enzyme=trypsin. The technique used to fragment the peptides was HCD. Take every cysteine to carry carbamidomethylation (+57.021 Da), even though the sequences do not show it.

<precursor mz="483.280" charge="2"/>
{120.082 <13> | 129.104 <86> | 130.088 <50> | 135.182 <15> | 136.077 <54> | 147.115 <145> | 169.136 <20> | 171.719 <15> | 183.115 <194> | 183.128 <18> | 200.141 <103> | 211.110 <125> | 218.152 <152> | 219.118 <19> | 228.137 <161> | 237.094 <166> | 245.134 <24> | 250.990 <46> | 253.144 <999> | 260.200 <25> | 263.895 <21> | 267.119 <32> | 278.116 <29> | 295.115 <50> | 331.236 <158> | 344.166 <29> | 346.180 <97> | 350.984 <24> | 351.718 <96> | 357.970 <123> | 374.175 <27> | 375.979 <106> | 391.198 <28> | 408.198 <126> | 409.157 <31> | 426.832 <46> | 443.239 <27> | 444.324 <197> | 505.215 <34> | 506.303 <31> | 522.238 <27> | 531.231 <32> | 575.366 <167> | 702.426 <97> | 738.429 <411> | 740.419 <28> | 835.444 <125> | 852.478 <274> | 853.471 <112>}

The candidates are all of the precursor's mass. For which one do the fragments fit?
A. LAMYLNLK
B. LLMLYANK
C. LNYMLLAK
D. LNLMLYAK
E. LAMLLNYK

C fits best.

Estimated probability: 0.99
Peak identities: 129.104 is y1-H2O+, 130.088 is y1-NH3+, 136.077 is Imm-Y, 147.115 is y1+, 200.141 is a2+, 211.110 is b2-NH3+, 218.152 is y2+, 228.137 is b2+, 245.134 is ML internal, 267.119 is YM-CO internal, 278.116 is NY internal, 295.115 is YM internal, 331.236 is y3+, 374.175 is b3-NH3+, 391.198 is b3+, 408.198 is YML internal, 409.157 is NYM internal, 444.324 is y4+, 505.215 is b4-NH3+, 522.238 is b4+, 575.366 is y5+, 738.429 is y6+, 835.444 is y7-NH3+, 852.478 is y7+